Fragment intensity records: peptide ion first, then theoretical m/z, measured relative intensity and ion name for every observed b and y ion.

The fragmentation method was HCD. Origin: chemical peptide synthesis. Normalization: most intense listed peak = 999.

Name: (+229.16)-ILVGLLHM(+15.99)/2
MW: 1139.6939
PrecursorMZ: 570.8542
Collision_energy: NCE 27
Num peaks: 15
166.053 150 y1
303.112 819 y2
343.254 110 b1
416.196 130 y3
456.338 70 b2
488.331 959 b7^2
529.280 10 y4
555.407 120 b3
586.302 40 y5
612.428 160 b4
685.370 20 y6
725.512 480 b5
798.454 30 y7
838.596 999 b6
975.655 50 b7

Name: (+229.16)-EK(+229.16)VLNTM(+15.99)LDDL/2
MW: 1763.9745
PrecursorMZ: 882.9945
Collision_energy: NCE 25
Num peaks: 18
247.129 30 y2
359.213 60 b1
362.156 20 y3
475.240 30 y4
521.837 90 b5^2
572.361 130 b6^2
622.275 20 y5
645.878 320 b7^2
702.420 420 b8^2
716.471 60 b2
723.323 40 y6
759.934 819 b9^2
815.539 80 b3
817.447 999 b10^2
837.366 20 y7
928.623 110 b4
1042.666 80 b5
1143.714 40 b6

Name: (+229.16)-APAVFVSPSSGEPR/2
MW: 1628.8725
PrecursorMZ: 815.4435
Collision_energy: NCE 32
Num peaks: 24
175.119 70 y1
272.172 729 y2
301.207 999 b1
398.260 40 b2
458.236 10 y4
469.297 160 b3
568.366 250 b4
632.300 10 y6
665.344 50 y13^2
715.434 200 b5
729.353 150 y7
814.502 180 b6
816.385 230 y8
901.534 180 b7
915.453 160 y9
1062.521 280 y10
1085.619 20 b9
1161.590 110 y11
1172.651 10 b10
1229.673 20 b11
1232.627 70 y12
1329.680 999 y13
1358.715 180 b12
1455.768 20 b13

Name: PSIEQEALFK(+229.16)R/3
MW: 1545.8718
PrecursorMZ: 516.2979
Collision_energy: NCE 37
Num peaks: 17
175.119 100 y1
185.092 200 b2
266.692 10 y2^2
298.176 20 b3
340.226 10 y3^2
396.768 20 y4^2
432.287 140 y5^2
496.808 60 y6^2
560.837 240 y7^2
625.359 440 y8^2
679.445 20 y3
681.901 430 y9^2
725.417 999 y10^2
863.566 40 y5
992.609 30 y6
1120.668 30 y7
1249.710 20 y8

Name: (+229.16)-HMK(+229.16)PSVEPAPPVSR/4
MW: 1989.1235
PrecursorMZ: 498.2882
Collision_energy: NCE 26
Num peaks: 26
175.119 40 y1
229.640 50 y4^2
278.166 819 y5^2
318.198 10 b4^3
347.209 80 b5^3
361.219 20 y3
362.211 140 y7^2
367.229 30 b1
380.232 60 b6^3
423.246 400 b7^3
428.267 340 b3^2
455.597 589 b8^3
458.272 390 y4
476.794 10 b4^2
479.276 70 b9^3
511.627 10 b10^3
520.310 110 b5^2
555.325 859 y5
569.844 320 b6^2
626.362 70 y6
634.365 999 b7^2
682.892 80 b8^2
718.410 739 b9^2
723.415 290 y7
852.457 10 y8
855.528 10 b3

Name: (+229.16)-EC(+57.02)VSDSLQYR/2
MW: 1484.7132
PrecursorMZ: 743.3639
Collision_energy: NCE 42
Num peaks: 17
175.119 909 y1
338.182 210 y2
359.213 529 b1
466.241 100 y3
519.243 609 b2
579.325 80 y4
618.312 290 b3
666.357 999 y5
705.344 140 b4
781.384 50 y6
820.371 689 b5
868.416 130 y7
907.403 380 b6
967.484 60 y8
1020.487 90 b7
1127.515 110 y9
1148.546 50 b8